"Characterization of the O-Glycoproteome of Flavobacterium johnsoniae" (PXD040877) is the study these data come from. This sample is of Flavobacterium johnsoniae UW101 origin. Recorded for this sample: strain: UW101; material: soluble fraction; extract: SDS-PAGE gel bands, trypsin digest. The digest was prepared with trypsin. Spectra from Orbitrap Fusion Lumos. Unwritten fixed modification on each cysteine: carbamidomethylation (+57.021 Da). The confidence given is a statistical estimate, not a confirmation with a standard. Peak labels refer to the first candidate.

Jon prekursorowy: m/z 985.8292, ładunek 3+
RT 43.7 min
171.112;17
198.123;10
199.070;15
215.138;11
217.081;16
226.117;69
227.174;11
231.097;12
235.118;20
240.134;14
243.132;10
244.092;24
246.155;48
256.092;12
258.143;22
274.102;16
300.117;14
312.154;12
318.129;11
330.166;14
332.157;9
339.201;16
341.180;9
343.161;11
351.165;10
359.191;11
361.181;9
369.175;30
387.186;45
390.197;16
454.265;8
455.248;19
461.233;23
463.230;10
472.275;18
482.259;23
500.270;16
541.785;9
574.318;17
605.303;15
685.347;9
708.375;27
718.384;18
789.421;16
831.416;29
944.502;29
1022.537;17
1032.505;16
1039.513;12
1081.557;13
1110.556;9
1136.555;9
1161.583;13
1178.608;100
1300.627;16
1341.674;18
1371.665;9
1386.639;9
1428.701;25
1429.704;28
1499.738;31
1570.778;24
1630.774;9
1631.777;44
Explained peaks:
171.11	b2
199.07	SE-H2O internal
215.14	LT internal
217.08	SE internal
227.17	LL internal
231.10	TE internal
235.12	PH internal
240.13	b3-H2O
243.13	EL internal
244.09	QD internal
256.09	GSE-H2O internal
258.14	b3
274.10	GSE internal
300.12	TES-H2O internal
312.15	SEL-H2O internal
318.13	TES internal
330.17	SEL internal
343.16	VQD internal
359.19	a4
369.18	b4-H2O
387.19	b4
390.20	y3
461.23	y4
472.28	a5
482.26	b5-H2O
500.27	b5
574.32	y5
605.30	PHIEQ internal
685.35	y6-NH3
718.38	PHIEQI internal
831.42	y7
944.50	y8
1081.56	y9
1161.58	y10-NH3
1178.61	y10
1341.67	y11
1428.70	y12
1429.70	y12+i
1499.74	y13
1570.78	y14
Candidate sequences:
- LGSELLTESVQDLAASYPHIEQIANEK, probability 0.99
Mods: none; Chemical formula: C129H207N33O46; Calculated mass: 2954.4873 Da; Mass error: -7.3 ppm; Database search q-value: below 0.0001; From protein: FAD-dependent pyridine nucleotide-disulphide oxidoreductase (Fjoh_0526, A5FMK6); Location: 61-87; Stretches of unproven order: L1-G2, L6-L13, E21-Q22, N25-K27